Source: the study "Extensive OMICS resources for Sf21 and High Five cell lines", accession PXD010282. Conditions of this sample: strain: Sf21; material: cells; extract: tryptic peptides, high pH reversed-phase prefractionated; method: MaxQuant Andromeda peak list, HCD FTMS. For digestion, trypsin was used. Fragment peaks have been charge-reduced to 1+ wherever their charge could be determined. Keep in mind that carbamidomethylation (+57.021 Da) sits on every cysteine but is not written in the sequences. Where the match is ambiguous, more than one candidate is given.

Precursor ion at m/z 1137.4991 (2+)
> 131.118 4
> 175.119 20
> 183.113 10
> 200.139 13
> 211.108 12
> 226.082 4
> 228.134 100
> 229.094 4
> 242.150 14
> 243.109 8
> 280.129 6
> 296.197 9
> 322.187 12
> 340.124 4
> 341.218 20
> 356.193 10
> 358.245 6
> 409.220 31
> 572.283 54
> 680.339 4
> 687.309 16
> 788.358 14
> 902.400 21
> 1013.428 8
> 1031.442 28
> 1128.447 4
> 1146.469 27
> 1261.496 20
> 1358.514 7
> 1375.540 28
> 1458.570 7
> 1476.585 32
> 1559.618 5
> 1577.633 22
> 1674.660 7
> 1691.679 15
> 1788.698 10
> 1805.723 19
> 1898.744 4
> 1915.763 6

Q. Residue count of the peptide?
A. Residues: 19.

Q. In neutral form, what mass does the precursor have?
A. Applying (m/z − 1.00728) × 2 yields 2272.984 Da.

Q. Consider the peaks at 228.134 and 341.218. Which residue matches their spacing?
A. Delta = 113.084; match: leucine or isoleucine (L/I) (residue mass 113.084).

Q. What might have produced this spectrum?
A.
#1 LNIQNNTTNDDENTDYSFR 0.99

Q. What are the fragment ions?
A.
y1: 175.119
a2: 200.139
b2-NH3: 211.108
b2: 228.134
int. NN: 229.094
int. IQ: 242.150
int. QN: 243.109
y2: 322.187
b3: 341.218
int. NIQ: 356.193
y3: 409.220
y4: 572.283
b6-NH3: 680.339
y5: 687.309
y6: 788.358
y7: 902.400
y8-H2O: 1013.428
y8: 1031.442
y9: 1146.469
y10: 1261.496
y11-NH3: 1358.514
y11: 1375.540
y12-H2O: 1458.570
y12: 1476.585
y13-H2O: 1559.618
y13: 1577.633
y14-NH3: 1674.660
y14: 1691.679
y15-NH3: 1788.698
y15: 1805.723
y16-H2O: 1915.763

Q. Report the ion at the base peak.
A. m/z 228.134 = b2; the first 2 residues (LN), charge 1+.

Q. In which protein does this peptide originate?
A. PIN2/TERF1-interacting telomerase inhibitor 1 (LOC118277838, A0A9R0EQP5, Spodoptera frugiperda), residues 200 to 218.

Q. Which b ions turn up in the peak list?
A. b2 and b3.